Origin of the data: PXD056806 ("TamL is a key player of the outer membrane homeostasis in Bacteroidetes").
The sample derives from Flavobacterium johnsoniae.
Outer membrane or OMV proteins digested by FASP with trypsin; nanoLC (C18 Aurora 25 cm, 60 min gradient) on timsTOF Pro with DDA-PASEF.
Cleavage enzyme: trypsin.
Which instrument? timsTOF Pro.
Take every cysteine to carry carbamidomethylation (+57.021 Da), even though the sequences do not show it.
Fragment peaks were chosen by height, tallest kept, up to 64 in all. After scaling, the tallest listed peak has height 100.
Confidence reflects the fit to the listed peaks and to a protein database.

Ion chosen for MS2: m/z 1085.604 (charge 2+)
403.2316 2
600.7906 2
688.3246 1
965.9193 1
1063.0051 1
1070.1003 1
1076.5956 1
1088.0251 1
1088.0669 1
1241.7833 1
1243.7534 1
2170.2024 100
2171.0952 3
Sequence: EIDGGKETVSTTLPLIIGAQK (confidence 60%)
Observed mass: 2169.193 Da
Peak labels: precursor at 2170.2024 | y4 at 403.2316 | b12-18^2 at 600.7906 | precursor-18^2 at 1076.5956